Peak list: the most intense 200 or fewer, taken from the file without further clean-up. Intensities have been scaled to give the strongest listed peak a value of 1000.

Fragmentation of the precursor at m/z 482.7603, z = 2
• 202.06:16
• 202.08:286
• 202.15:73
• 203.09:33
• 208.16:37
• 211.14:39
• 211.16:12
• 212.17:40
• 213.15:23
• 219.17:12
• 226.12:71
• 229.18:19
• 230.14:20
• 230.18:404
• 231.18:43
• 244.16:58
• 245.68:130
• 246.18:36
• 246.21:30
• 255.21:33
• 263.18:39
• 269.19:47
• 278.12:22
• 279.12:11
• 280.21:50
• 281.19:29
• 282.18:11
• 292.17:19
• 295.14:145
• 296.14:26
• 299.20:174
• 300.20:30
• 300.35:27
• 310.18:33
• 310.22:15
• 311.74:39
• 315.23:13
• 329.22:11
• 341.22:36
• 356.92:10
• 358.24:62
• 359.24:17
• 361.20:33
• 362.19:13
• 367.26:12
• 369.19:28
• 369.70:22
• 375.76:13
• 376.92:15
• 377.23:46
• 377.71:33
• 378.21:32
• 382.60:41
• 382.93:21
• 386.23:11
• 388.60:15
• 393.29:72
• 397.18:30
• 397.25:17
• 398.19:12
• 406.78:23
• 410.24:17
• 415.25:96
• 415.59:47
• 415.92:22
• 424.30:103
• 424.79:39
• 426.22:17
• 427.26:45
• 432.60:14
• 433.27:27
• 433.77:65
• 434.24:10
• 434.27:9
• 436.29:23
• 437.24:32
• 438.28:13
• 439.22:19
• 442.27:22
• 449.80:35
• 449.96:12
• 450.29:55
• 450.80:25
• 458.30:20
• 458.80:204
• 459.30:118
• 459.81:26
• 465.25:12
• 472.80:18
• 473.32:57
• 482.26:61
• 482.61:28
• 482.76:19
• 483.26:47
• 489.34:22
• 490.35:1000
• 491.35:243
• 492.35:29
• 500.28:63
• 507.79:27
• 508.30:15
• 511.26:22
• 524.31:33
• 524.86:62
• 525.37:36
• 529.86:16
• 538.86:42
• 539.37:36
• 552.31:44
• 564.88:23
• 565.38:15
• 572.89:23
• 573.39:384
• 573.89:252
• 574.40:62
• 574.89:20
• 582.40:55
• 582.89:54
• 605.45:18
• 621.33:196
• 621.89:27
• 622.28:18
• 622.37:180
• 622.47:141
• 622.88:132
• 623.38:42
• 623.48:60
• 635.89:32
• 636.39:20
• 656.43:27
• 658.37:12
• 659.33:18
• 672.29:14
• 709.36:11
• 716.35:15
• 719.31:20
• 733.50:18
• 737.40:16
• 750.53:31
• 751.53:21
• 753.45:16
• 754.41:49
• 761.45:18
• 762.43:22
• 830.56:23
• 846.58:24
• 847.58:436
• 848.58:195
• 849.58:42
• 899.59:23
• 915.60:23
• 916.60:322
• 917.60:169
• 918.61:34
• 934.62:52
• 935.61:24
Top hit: LK[Label:2H(4)]S[Phospho]IEER[Label:13C(6)]
Estimated confidence: 0.70
Other contenders: LK[Label:2H(4)]S[Phospho]LEER[Label:13C(6)], 0.05
Marked peaks (top candidate):
- y2, 310.18
- y3, 439.22
- y4, 552.31
- y5, 719.31
- y6^2, 426.22
- b2, 246.21
- y2-H2O, 292.17
- y5-H3PO4, 621.33
- y6-H3PO4, 753.45
- y6-H3PO4^2, 377.23
- b3-H3PO4, 315.23
- prec-H3PO4^2, 433.77
- prec^2, 482.76
- prec-H3PO4^2+i, 434.27

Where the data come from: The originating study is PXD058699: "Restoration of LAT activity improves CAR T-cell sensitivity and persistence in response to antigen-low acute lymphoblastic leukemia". Organism(s): Homo sapiens. Conditions of this sample: strain: Jurkat (CD22BBz CAR clone) co-incubated with NALM6; material: cells; time: 15 min co-incubation; extract: phosphopeptides (TiO2 and Fe-NTA enrichment); fraction: high pH fraction 11. Proteins were cut into peptides with trypsin. Run on Q Exactive HF-X, fragmented with HCD.